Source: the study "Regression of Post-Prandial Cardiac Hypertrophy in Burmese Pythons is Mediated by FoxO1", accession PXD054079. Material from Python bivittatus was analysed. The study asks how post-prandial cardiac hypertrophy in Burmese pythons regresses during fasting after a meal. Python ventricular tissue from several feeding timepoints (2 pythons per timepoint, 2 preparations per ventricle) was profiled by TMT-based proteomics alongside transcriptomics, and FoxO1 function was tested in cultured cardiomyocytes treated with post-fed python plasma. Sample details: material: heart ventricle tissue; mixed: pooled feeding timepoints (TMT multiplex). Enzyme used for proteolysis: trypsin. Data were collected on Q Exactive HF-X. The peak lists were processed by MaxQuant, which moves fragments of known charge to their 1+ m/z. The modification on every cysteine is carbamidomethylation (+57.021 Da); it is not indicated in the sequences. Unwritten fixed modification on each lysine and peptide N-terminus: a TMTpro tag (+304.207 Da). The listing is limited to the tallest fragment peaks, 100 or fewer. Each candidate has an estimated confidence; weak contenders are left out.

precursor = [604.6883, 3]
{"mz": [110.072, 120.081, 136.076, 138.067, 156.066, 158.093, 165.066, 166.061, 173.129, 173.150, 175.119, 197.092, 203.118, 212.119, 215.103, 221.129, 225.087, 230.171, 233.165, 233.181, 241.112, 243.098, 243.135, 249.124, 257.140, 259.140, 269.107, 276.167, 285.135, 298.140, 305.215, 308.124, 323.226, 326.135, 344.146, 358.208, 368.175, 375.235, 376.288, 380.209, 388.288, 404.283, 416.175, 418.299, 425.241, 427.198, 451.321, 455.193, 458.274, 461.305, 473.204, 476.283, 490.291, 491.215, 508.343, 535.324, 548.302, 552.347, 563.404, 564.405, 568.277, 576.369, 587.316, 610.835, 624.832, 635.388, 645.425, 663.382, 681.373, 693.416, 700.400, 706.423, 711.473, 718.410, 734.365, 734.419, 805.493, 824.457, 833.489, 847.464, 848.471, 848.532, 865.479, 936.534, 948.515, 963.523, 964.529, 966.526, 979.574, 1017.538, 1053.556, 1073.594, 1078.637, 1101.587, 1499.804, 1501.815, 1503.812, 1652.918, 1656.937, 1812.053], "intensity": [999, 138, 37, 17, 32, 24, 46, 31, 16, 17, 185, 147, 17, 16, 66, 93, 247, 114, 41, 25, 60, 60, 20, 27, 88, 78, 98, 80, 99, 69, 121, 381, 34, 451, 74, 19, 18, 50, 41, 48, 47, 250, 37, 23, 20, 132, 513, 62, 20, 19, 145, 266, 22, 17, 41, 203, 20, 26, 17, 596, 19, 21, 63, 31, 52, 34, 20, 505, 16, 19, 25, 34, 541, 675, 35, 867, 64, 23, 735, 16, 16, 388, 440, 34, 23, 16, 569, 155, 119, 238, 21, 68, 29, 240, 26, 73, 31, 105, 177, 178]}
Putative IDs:
1. VMQAVMHFLK	99%
Chemical formula: C71[13C]14H140N16[15N]4O18S2
Calculated mass: 1811.0447 Da
Mass error: -0.9 ppm
Share of listed intensity explained: 58%
Bonds covered: 9 of 9
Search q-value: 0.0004
Measured neutral mass: 1811.043 Da
Order taken from the database: none
Identified fragments: y1 = 451.321, y2 = 564.405, y3 = 711.473, y4 = 848.532, y5 = 979.574, y5++ = 490.291, y6 = 1078.637, b1 = 404.283, b2 = 535.324, b3 = 663.382, b4 = 734.419, b5 = 833.489, b6 = 964.529, b7 = 1101.587, b8++ = 624.832, b9++ = 681.373, a1 = 376.288, a3 = 635.388, a4 = 706.423, a5 = 805.493, a6 = 936.534, a7 = 1073.594, precursor = 1812.053, int(MH-CO) = 241.112, int(HF-CO) = 257.140, int(MH) = 269.107, int(HF) = 285.135, int(VMH) = 368.175, int(MHF) = 416.175, imm H = 110.072, imm F = 120.081, whole tag = 305.215